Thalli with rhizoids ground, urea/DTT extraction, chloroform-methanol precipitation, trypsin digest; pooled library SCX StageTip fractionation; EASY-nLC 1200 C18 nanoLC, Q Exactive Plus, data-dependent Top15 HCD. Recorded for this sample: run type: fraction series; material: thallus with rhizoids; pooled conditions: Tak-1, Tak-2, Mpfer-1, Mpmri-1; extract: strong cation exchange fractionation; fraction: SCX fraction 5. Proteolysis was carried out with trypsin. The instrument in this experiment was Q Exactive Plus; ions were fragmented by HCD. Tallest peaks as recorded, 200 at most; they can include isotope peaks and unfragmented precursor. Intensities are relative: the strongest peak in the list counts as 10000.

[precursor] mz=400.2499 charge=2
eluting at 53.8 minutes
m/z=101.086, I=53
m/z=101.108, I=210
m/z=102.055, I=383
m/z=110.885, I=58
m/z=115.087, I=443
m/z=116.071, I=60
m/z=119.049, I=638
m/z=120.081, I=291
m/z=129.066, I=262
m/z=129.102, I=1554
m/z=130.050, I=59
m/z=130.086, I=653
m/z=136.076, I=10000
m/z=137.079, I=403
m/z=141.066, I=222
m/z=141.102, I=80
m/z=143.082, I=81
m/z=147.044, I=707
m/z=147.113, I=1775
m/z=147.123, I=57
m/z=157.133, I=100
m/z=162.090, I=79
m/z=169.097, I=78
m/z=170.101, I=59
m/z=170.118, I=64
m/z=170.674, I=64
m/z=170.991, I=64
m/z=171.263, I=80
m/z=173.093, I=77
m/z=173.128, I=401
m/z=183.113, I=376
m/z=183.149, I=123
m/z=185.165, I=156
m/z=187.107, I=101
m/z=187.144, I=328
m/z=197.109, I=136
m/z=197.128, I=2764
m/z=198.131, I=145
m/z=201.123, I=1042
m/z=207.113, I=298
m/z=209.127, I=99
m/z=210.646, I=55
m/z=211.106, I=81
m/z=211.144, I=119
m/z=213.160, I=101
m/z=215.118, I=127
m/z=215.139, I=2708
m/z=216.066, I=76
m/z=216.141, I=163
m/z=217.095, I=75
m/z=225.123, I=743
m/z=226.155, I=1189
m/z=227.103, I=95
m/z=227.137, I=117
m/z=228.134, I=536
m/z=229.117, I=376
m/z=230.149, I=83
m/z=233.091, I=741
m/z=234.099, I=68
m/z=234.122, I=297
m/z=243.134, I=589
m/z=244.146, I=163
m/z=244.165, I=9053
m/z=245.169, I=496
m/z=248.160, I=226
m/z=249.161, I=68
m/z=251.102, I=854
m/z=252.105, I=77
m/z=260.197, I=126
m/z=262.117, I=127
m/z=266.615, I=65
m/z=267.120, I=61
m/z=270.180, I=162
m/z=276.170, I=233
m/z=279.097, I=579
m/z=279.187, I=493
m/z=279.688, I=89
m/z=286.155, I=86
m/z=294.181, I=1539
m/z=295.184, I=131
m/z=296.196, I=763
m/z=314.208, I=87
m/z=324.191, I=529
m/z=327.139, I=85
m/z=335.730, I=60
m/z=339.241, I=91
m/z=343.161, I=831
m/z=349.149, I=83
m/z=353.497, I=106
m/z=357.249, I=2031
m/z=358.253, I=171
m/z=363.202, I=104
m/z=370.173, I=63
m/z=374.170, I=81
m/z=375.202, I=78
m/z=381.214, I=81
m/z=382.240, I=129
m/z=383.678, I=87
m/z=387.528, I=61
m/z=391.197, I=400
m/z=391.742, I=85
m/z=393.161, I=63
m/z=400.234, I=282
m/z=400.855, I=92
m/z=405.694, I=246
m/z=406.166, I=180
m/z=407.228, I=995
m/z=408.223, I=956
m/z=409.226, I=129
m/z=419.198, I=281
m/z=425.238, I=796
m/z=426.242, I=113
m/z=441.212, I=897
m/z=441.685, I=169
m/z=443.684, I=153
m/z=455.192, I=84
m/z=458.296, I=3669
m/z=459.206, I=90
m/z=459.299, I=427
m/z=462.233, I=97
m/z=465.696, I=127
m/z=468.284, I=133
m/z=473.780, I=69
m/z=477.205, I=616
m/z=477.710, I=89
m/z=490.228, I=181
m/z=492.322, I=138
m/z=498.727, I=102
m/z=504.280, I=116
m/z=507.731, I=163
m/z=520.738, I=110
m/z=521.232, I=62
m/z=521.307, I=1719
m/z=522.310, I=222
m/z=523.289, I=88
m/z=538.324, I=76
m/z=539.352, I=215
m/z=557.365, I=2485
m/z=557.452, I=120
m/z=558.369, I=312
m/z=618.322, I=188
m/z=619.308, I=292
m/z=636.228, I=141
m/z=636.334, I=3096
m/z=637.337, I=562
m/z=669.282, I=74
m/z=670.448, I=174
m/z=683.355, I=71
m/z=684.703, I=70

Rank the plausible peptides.
ELVTLPK
Posterior probability: 0.99

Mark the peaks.
147.11 y(1), 244.17 y(2), 357.25 y(3), 458.30 y(4), 557.37 y(5), 279.19 y(5)^2, 670.45 y(6), 335.73 y(6)^2, 243.13 b(2), 129.10 y(1)-H2O, 130.09 y(1)-NH3, 226.16 y(2)-H2O, 227.14 y(2)-NH3, 339.24 y(3)-H2O, 539.35 y(5)-H2O, 270.18 y(5)-H2O^2, 225.12 b(2)-H2O, 324.19 b(3)-H2O, 425.24 b(4)-H2O, 538.32 b(5)-H2O, 102.06 a(1), 215.14 a(2), 314.21 a(3), 101.11 imm(K), 216.14 a(2) M+1, 245.17 y(2) M+1, 279.69 y(5)^2 M+1, 358.25 y(3) M+1, 426.24 b(4)-H2O M+1, 459.30 y(4) M+1, 558.37 y(5) M+1

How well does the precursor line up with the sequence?
The m/z should be 400.2498 in theory, so the error is +0.2 ppm.

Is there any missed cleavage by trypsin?
Count: 0.